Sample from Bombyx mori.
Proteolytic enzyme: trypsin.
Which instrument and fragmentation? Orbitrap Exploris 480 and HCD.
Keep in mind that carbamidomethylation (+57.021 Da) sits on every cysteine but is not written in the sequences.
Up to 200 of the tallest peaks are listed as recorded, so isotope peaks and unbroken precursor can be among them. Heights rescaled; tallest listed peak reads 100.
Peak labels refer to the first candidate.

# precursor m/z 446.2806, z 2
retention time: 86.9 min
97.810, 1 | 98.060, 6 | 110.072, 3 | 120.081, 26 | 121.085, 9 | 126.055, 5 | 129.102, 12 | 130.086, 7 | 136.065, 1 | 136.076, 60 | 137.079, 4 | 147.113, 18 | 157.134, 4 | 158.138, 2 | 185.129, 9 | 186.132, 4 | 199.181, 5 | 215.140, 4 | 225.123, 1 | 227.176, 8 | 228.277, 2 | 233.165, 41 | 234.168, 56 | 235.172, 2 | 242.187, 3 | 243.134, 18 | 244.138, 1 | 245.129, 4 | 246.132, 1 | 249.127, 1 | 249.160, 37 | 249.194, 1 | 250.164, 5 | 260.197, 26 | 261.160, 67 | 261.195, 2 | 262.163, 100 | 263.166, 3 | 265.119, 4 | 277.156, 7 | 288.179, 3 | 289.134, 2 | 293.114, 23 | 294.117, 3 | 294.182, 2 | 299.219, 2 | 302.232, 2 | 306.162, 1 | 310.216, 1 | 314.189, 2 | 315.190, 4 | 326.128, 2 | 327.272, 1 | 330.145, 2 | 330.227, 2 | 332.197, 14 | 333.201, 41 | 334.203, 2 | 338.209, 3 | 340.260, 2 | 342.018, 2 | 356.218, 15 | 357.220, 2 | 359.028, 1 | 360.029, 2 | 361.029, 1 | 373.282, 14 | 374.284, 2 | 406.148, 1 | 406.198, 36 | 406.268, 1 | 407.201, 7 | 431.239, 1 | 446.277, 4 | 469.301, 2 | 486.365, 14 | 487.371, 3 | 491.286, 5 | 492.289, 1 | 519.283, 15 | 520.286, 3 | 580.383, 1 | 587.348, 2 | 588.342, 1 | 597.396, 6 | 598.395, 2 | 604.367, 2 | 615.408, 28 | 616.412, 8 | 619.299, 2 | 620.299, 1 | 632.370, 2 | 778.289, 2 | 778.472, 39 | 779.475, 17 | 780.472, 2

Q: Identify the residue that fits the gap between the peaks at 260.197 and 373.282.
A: That is a gap of 113.085, so it matches leucine or isoleucine (L/I) (residue mass 113.084).

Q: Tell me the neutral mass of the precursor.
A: In daltons, 890.547, from (m/z − 1.00728) × 2.

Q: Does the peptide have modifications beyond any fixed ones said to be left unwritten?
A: Modifications to report: none.

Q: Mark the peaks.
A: 147.11 y1 | 260.20 y2 | 373.28 y3 | 486.37 y4 | 615.41 y5 | 778.47 y6 | 277.16 b2 | 406.20 b3 | 519.28 b4 | 632.37 b5 | 129.10 y1-H2O | 130.09 y1-NH3 | 242.19 y2-H2O | 597.40 y5-H2O | 249.16 a2 | 491.29 a4 | 604.37 a5 | 338.21 internal ELL-H2O | 340.26 internal LLL | 356.22 internal ELL | 469.30 internal ELLL | 136.08 Imm-Y | 137.08 Imm-Y 13C | 250.16 a2 13C | 357.22 internal ELL 13C | 374.28 y3 13C | 407.20 b3 13C | 487.37 y4 13C | 492.29 a4 13C | 520.29 b4 13C | 598.40 y5-H2O 13C | 616.41 y5 13C | 779.48 y6 13C | 780.47 y6 13C2

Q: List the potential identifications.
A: IYELLLK
Confidence: near certain

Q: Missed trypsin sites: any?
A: No, none.